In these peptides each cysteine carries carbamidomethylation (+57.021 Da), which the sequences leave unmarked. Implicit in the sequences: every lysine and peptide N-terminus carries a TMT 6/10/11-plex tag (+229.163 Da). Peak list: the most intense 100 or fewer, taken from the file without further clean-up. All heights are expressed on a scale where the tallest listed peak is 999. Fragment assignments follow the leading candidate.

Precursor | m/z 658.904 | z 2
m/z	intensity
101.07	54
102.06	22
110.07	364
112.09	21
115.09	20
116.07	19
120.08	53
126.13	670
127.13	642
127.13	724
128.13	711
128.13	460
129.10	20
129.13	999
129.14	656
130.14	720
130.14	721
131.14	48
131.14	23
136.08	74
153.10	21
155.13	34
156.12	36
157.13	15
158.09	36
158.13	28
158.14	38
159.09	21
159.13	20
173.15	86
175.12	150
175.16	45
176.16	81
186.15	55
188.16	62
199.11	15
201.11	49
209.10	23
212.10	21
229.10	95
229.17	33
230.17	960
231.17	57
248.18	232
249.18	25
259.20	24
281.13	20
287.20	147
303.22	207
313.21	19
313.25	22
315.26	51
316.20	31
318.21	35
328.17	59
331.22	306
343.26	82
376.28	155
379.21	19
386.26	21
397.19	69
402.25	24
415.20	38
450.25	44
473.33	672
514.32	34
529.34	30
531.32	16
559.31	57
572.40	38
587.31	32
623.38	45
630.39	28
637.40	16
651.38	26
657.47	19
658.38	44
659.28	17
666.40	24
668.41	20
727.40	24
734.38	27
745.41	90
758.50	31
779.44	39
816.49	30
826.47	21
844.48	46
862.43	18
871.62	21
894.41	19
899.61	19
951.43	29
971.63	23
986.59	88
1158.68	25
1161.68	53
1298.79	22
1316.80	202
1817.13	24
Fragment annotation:
376.28,y1 +K
473.33,y2 +P
572.40,y3 +V
758.50,y5 +VS
986.59,y7 +PM
331.22,b1 +T
559.31,b3 +PM
745.41,b5 +VS
844.48,b6 +V
727.40,b5-H2O
826.47,b6-H2O
303.22,a1
531.32,a3
816.49,a6
1316.80,precursor
328.17,int. PMV
415.20,int. PMVS
230.17,intact tag
126.13,reporter
127.13,reporter
127.13,reporter
128.13,reporter
128.13,reporter
129.13,reporter
129.14,reporter
130.14,reporter
130.14,reporter
131.14,reporter
131.14,reporter
231.17,intact tag isotope
Candidate: TPMVSVPK (near certain, 98%)
Chemical formula: C54[13C]8H107N11[15N]2O15S
Calculated mass: 1315.7939 Da
Bond coverage: 5 of 7

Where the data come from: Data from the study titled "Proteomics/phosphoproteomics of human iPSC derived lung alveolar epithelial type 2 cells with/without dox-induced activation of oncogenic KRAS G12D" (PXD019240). Sample from Homo sapiens. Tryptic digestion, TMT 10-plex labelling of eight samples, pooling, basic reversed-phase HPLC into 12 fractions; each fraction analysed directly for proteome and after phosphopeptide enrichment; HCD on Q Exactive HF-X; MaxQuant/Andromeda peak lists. The sample: strain: iPSC line with NKX2-1 GFP and SFTPC tdTomato reporters; material: iPSC-derived alveolar epithelial type 2 cells; genotype: doxycycline-inducible KRAS G12D in AAVS1; extract: whole proteome; tmt mix: doxycycline vs vehicle. Protease for the digest: trypsin. Spectra from Q Exactive HF-X. Fragments with a clear isotope pattern were recalculated as singly charged ions.